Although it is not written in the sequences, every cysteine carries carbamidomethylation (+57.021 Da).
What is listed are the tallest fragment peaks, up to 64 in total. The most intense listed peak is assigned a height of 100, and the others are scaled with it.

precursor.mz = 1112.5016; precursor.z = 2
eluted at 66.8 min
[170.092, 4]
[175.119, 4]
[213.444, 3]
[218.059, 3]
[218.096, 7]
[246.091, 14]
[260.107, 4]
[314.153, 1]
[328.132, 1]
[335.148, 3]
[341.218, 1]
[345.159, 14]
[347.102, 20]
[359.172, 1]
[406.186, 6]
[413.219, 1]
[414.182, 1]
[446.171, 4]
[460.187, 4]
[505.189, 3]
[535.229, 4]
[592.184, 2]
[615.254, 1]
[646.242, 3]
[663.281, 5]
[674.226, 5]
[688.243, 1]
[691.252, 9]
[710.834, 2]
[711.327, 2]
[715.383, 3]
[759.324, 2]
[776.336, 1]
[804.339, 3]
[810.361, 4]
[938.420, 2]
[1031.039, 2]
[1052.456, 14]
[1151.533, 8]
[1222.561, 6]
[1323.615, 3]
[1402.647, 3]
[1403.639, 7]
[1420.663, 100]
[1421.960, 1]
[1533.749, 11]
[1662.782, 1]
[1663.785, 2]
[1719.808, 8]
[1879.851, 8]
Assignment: NMVCGEIPTAVNQFQEACR
Conf.: near certain
Monoisotopic mass: 2222.9871 Da
Error: +0.7 ppm
Bonds covered: 17 of 18
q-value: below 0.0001
Neutral mass: 2222.989 Da
Annotation: 1420.663 [y(12)]; 347.102 [internal CGE]; 345.159 [b(3)]; 1052.456 [y(8)]; 246.091 [b(2)]; 1533.749 [y(13)]; 691.252 [b(6)]; 1151.533 [y(9)]; 1879.851 [y(16)]; 1719.808 [y(15)]; 1403.639 [y(12)-NH3]; 218.096 [a(2)]; 406.186 [y(3)]; 1222.561 [y(10)]; 674.226 [b(6)-NH3]; 663.281 [y(5)]; 460.187 [internal CGEI]; 446.171 [internal VCGE]; 810.361 [y(6)]; 535.229 [y(4)]; 175.119 [y(1)]; 260.107 [internal VC]; 1402.647 [y(12)-H2O]; 218.059 [internal CG]; 1323.615 [y(11)]; 335.148 [y(2)]; 804.339 [b(7)]; 505.189 [b(4)]; 938.420 [y(7)]; 710.834 [y(12)^2+]; 1663.785 [y(14) isotope]; 328.132 [b(3)-NH3]; 1662.782 [y(14)]

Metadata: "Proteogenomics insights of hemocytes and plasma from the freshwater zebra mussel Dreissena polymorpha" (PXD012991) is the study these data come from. The biological material was derived from Dreissena polymorpha. Enzymatic digestion was performed using trypsin. Instrument of acquisition: Q Exactive.